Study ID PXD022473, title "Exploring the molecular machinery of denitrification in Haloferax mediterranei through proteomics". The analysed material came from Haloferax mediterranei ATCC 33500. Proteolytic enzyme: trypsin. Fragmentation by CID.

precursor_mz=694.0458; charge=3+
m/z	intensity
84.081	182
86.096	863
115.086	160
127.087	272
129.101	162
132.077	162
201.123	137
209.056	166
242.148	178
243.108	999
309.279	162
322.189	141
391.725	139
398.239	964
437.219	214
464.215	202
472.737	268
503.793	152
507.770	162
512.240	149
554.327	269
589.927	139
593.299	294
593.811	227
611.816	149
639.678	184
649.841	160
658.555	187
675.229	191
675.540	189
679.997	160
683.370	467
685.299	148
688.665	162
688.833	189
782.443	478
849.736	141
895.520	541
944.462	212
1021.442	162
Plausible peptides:
#1 NQMQSLK[Carbamyl]ALQLVEGVPGPK [35%]
#2 something unlisted [65%]
Observed mass: 2079.116 Da
Peak identities:
ion	m/z
y4	398.239
y6	554.327
y7	683.370
y8	782.443
y8^2+	391.725
y9	895.520
b2	243.108
b7^2+	437.219
b8	944.462
b8^2+	472.737
b10^2+	593.299
b11^2+	649.841
y1-18	129.101
b6-17	685.299
b8-17^2+	464.215
internal SL	201.123
internal LQ	242.148
imm K-17	84.081
imm L/I	86.096